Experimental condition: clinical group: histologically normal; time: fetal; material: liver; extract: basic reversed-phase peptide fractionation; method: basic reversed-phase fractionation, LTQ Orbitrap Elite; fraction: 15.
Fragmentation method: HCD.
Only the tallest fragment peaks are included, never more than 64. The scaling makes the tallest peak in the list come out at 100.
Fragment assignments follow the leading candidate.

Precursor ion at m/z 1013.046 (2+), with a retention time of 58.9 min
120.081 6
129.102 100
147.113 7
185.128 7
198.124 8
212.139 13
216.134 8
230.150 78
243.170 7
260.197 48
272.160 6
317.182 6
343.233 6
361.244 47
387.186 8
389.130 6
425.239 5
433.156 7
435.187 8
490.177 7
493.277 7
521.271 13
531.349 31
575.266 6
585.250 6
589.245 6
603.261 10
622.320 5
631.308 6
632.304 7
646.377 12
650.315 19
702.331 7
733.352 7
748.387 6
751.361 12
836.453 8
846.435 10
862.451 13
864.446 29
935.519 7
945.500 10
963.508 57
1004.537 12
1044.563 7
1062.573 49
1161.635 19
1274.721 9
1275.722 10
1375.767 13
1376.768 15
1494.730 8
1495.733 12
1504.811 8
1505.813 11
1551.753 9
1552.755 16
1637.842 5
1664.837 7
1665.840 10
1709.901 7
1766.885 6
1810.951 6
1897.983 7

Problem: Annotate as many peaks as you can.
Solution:
* 230.150 = internal-TK
* 963.508 = b9
* 1062.573 = b10
* 260.197 = y2
* 361.244 = y3
* 531.349 = y5
* 864.446 = b8
* 650.315 = b6
* 1161.635 = y11
* 1552.755 = b15 M+1
* 1376.768 = y13 M+1
* 862.451 = y8
* 521.271 = b5
* 1375.767 = y13
* 212.139 = internal-TK-H2O
* 646.377 = y6
* 751.361 = b7
* 1495.733 = b14 M+1
* 1505.813 = y14 M+1
* 945.500 = b9-H2O
* 1275.722 = y12 M+1
* 1665.840 = b16 M+1
* 846.435 = b8-H2O
* 1274.721 = y12
* 1551.753 = b15
* 216.134 = b2
* 198.124 = b2-H2O
* 1494.730 = b14
* 1504.811 = y14
* 387.186 = internal-DGIT
* 836.453 = a8
* 435.187 = internal-TGFE
* 1664.837 = b16
* 632.304 = b6-H2O
* 733.352 = b7-H2O
* 1044.563 = b10-H2O
* 935.519 = a9
* 243.170 = y2-NH3
* 493.277 = a5
* 433.156 = internal-TSED
* 272.160 = internal-GIT
* 343.233 = y3-H2O
* 317.182 = b3
* 389.130 = internal-SEDG
* 120.081 = imm F
* 622.320 = a6

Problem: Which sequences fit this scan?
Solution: KSTGFETLVVTSEDGITKI (confidence 99%)

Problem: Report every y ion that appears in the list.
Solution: y2, y3, y5, y6, y8, y11, y12, y13 and y14.

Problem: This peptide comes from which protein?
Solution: Enoyl-CoA delta isomerase 2 (ECI2, O75521), residues 135 to 153.

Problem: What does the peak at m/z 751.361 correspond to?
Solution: The ion b7 accounts for m/z 751.361: the first 7 residues (KSTGFET), charge 1+.